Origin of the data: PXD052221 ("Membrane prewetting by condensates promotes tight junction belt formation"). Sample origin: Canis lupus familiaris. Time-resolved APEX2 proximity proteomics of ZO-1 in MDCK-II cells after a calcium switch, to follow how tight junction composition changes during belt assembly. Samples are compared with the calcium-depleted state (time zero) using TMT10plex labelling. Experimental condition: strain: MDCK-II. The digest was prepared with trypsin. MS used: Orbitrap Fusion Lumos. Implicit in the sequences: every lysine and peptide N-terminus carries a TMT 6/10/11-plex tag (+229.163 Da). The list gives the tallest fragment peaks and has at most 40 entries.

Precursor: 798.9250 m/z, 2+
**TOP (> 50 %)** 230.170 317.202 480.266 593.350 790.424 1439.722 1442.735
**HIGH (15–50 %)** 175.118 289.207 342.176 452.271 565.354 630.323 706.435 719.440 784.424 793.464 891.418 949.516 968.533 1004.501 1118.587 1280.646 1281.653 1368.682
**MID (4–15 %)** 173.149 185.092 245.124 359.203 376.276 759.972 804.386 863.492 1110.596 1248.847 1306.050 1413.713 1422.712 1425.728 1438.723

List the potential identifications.
SYIISSSPSSPSR (confidence 99%)

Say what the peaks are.
tag ion = 230.170; b2 = 480.266; b1 = 317.202; b3 = 593.350; y10 = 1004.501; y1 = 175.118; a1 = 289.207; y3-NH3 = 342.176; b4 = 706.435; b5 = 793.464; a2 = 452.271; a3 = 565.354; y9 = 891.418; y6 = 630.323; y12 = 1280.646; b7-H2O = 949.516; y3 = 359.203; int(SP) = 185.092; y2-NH3 = 245.124; y8 = 804.386

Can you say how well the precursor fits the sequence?
A theoretical m/z of 798.9252 puts the error at -0.2 ppm.

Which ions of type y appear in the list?
y1, y3, y6, y8, y9, y10 and y12.

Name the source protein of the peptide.
Sorbin and SH3 domain containing 2 (SORBS2, A0A8C0RLV5), residues 493 to 505; the same sequence is also encoded elsewhere (other genes: 6).